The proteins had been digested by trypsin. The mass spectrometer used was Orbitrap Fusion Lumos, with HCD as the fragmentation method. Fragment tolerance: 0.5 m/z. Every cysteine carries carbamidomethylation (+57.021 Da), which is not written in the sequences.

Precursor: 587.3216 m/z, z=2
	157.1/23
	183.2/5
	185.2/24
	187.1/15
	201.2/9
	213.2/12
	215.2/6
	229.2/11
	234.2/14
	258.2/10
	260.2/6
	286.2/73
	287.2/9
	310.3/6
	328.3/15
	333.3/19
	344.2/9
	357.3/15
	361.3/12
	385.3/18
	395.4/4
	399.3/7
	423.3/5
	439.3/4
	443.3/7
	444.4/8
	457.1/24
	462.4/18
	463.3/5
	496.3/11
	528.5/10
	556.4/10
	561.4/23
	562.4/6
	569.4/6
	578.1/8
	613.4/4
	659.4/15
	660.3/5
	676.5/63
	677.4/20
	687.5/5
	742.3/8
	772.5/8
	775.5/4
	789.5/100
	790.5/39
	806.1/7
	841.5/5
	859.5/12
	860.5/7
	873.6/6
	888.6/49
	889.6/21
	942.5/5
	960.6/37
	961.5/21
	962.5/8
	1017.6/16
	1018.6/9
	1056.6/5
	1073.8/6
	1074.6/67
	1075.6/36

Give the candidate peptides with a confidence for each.
VGEVIDVEVSK
Conf.: confident
Other candidates: none found

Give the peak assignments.
b2	157.1
y2	234.2
a3	258.2
b3	286.2
y3	333.3
a4	357.3
b4	385.3
y7++	395.4
y4-H2O	444.4
y4	462.4
y4 isotope	463.3
y5	561.4
y5 isotope	562.4
b6	613.4
y6-NH3	659.4
y6-NH3 isotope	660.3
y6	676.5
y6 isotope	677.4
y7-NH3	772.5
y7	789.5
y7 isotope	790.5
b8	841.5
y8	888.6
y8 isotope	889.6
y9	1017.6
y9 isotope	1018.6
y10-H2O	1056.6
y10	1074.6
y10 isotope	1075.6

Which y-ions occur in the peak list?
y2, y3, y4, y5, y6, y7, y8, y9 and y10.

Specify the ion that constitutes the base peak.
Ion: y7. m/z: 789.5. Corresponds to the last 7 residues (IDVEVSK), charge 1+.